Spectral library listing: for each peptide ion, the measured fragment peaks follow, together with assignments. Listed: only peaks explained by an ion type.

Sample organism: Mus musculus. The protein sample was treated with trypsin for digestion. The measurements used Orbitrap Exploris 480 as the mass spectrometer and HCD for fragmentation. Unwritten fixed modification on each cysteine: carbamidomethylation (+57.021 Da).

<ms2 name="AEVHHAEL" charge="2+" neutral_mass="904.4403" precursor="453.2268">
<moz>110.071 132.102 173.092 201.087 209.103 237.134 243.134 275.125 287.640 323.159 387.679 437.213 445.229 469.240 475.202 546.279 556.262 574.273 606.298 617.319 645.308 705.368 774.357</moz>
<rel_int>57 33 100 77 31 9 29 32 21 13 13 20 15 43 15 25 9 52 25 9 21 15 12</rel_int>
<ann>"imm H" "y1" "a2" "b2" "HA internal" "VH internal" "y2-H2O" "HH internal" "b5++" "b6++" "b7++" "b4" "VHHA internal" "y4" "HHAE internal" "a5" "b5-H2O" "b5" "y5" "a6" "b6" "y6" "b7"</ann>
</ms2>
How sure: 0.99

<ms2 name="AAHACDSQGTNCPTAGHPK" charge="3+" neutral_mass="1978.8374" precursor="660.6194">
<moz>110.071 129.102 133.043 209.104 216.098 226.156 244.165 262.131 266.124 280.141 348.132 351.178 354.194 357.141 367.172 412.162 438.244 464.225 509.283 511.208 557.219 610.330 626.233 689.374 695.261 707.382 713.267 823.320 841.322 867.418 898.337 999.407 1113.433</moz>
<rel_int>38 7 26 6 8 7 45 7 8 30 6 17 17 8 7 7 13 51 16 8 6 27 26 13 10 100 16 9 20 14 17 10 13</rel_int>
<ann>"imm H" "y1-H2O" "imm C(cam)" "AH internal" "SQ internal" "y2-H2O" "y2" "b3-H2O" "AGH internal" "b3" "b7-H2O++" "b4" "y7++" "b7++" "TAGH internal" "b8-H2O++" "y4" "PTAGH internal" "y5" "b5" "b11++" "y6" "b6" "y7-H2O" "b7-H2O" "y7" "b7" "b8-H2O" "b8" "y8" "b9" "b10" "b11"</ann>
</ms2>
How sure: 0.99

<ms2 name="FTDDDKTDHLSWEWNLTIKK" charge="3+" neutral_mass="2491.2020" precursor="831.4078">
<moz>110.071 120.081 129.102 130.086 147.113 159.092 221.128 249.123 275.208 388.292 489.339 538.219 638.276 716.460 902.547 938.370 945.899 1031.595 1075.432 1122.555 1173.078 1217.669 1304.699</moz>
<rel_int>10 100 54 7 13 19 43 19 21 7 12 14 7 13 21 8 8 15 13 14 8 15 29</rel_int>
<ann>"imm H" "imm F" "y1-H2O" "y1-NH3" "y1" "imm W" "a2" "b2" "y2" "y3" "y4" "b9++" "b11++" "y6" "y7" "b8" "b15++" "y8" "b9" "y18++" "y19++" "y9" "y10"</ann>
</ms2>
How sure: 0.99